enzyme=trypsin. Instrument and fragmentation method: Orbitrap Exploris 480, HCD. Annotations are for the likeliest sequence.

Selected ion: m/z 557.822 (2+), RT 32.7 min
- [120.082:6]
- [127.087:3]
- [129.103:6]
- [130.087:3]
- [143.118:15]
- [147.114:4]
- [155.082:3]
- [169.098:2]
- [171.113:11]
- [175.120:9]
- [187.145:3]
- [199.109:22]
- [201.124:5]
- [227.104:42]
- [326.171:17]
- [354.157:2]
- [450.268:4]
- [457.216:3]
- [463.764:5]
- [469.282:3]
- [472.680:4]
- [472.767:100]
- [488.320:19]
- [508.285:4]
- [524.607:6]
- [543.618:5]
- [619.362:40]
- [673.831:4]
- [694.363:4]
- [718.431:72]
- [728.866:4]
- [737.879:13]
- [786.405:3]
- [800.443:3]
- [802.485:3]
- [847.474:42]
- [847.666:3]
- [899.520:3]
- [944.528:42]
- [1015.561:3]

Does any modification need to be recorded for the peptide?
No.

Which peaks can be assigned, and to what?
175.120	y1
488.320	y4
619.362	y5
718.431	y6
847.474	y7
944.528	y8
472.767	y8^2
1015.561	y9
508.285	y9^2
171.113	b2
463.764	y8-H2O^2
143.118	a2
169.098	int. AP
199.109	int. PE-CO
201.124	int. SI
227.104	int. PE
326.171	int. PEV
457.216	int. PEVM

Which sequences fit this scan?
VAPEVMSILR, 0.99